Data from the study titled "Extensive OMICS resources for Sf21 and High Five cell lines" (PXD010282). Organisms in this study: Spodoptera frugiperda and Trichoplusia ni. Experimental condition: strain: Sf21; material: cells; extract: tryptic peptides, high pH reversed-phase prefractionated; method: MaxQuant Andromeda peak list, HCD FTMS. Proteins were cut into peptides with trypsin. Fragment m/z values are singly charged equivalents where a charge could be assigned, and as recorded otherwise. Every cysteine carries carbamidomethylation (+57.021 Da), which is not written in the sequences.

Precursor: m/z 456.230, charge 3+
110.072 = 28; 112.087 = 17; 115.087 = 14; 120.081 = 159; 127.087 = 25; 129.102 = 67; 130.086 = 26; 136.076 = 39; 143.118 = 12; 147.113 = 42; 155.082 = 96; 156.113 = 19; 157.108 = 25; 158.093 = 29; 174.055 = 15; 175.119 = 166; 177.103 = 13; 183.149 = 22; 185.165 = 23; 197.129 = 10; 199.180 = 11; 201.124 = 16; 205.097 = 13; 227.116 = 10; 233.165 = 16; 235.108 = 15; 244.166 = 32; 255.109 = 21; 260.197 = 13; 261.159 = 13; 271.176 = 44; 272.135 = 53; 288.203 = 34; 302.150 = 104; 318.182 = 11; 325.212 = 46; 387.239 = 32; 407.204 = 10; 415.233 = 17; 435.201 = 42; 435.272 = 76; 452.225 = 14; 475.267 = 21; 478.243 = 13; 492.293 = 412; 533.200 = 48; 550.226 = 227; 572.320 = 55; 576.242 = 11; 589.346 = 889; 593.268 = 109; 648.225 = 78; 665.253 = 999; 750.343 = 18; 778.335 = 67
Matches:
  RDYDDLPGFIR (0.99)
Modifications: none | Calculated monoisotopic mass: 1365.6677 Da | Matched intensity: 86% | Bond coverage: 9 of 10 | Protein match: Lon protease homolog, mitochondrial (SFRICE_004061, A0A2H1V4Z6) | Location: 921-931 | Protein's organism: Spodoptera frugiperda | Observed mass: 1365.668 Da
Peak annotations:
110.072 = 28 (none); 112.087 = 17 (immonium R-NH3); 115.087 = 14 (none); 120.081 = 159 (immonium F); 127.087 = 25 (internal-PG-CO); 129.102 = 67 (none); 130.086 = 26 (none); 136.076 = 39 (immonium Y); 143.118 = 12 (none); 147.113 = 42 (none); 155.082 = 96 (internal-PG); 156.113 = 19 (none); 157.108 = 25 (y1-H2O); 158.093 = 29 (y1-NH3); 174.055 = 15 (none); 175.119 = 166 (y1); 177.103 = 13 (internal-GF-CO); 183.149 = 22 (none); 185.165 = 23 (none); 197.129 = 10 (none); 199.180 = 11 (none); 201.124 = 16 (none); 205.097 = 13 (internal-GF); 227.116 = 10 (none); 233.165 = 16 (internal-FI-CO); 235.108 = 15 (none); 244.166 = 32 (none); 255.109 = 21 (b2-NH3); 260.197 = 13 (none); 261.159 = 13 (internal-FI); 271.176 = 44 (y2-NH3); 272.135 = 53 (b2); 288.203 = 34 (y2); 302.150 = 104 (internal-PGF); 318.182 = 11 (internal-GFI); 325.212 = 46 (none); 387.239 = 32 (none); 407.204 = 10 (a3); 415.233 = 17 (internal-LPGF); 435.201 = 42 (b3); 435.272 = 76 (y3); 452.225 = 14 (none); 475.267 = 21 (y4-NH3); 478.243 = 13 (none); 492.293 = 412 (y4); 533.200 = 48 (b4-NH3); 550.226 = 227 (b4); 572.320 = 55 (y5-NH3); 576.242 = 11 (none); 589.346 = 889 (y5); 593.268 = 109 (none); 648.225 = 78 (b5-NH3); 665.253 = 999 (b5); 750.343 = 18 (a6); 778.335 = 67 (b6)